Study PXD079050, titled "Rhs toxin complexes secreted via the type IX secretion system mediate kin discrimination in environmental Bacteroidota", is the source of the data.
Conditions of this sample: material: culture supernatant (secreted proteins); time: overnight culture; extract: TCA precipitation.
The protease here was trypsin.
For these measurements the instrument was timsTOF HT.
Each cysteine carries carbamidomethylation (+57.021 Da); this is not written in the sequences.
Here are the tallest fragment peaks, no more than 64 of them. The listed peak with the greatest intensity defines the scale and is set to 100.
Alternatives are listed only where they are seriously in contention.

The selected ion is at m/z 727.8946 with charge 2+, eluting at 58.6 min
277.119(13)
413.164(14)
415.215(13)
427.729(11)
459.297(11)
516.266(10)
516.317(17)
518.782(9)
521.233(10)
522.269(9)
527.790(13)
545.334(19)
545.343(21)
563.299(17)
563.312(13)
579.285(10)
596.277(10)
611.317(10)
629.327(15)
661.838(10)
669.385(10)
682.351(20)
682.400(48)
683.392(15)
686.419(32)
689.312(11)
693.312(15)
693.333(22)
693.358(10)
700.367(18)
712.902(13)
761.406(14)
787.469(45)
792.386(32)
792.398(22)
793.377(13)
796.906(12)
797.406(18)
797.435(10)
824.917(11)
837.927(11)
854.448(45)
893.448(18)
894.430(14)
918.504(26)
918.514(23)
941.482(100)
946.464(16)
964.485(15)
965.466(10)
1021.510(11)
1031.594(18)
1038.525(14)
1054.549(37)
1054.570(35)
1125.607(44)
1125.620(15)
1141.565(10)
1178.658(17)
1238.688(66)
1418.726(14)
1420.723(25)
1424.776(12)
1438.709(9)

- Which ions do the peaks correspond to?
  y4 459.297
y5 516.317
y7 686.419
y8 787.469
y9 918.504
y10 1031.594
y11 1178.658
b2 277.119
y7-NH3 669.385

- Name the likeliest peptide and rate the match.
  - EFFLMTGLGLQAK - high, 98%

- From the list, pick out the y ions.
  y4, y5, y7, y8, y9, y10 and y11.

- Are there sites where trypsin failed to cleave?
  None were missed.

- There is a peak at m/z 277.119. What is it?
  m/z 277.119 is assigned as b2, that is, the first 2 residues (EF), charge 1+.